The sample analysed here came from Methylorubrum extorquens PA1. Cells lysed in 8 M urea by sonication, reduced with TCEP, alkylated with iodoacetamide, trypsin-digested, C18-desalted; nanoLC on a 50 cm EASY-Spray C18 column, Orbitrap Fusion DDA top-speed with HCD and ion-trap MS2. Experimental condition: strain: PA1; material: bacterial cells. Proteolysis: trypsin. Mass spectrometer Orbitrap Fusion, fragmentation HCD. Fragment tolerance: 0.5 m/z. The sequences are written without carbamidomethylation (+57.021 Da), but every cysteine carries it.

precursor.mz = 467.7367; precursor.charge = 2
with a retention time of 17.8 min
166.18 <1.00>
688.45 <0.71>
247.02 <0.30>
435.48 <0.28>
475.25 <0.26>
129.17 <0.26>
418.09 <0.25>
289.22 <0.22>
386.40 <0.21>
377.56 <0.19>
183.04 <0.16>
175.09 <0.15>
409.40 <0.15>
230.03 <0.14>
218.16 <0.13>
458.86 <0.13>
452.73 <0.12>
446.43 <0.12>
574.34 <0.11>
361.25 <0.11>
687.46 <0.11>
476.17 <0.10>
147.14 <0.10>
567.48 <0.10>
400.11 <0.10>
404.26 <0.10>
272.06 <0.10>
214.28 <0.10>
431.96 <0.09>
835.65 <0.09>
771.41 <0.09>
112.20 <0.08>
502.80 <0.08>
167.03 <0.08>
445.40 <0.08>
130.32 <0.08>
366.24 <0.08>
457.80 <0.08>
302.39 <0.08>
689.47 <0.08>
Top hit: VM(ox)NVADAAK (confidence 0.99)
PTMs: oxidation on M2
Precursor mass error: -0.1 ppm
Matched intensity: 40%
Observed mass: 933.459 Da
Order not shown by the fragments: V1-M2
Peak assignments:
mz,ion
147.14,y1
218.16,y2
289.22,y3
404.26,y4
475.25,y5
574.34,y6
688.45,y7
247.02,b2
361.25,b3
129.17,y1-H2O
771.41,b8-NH3
458.86,prec-H2O 2+
476.17,y5 isotope
689.47,y7 isotope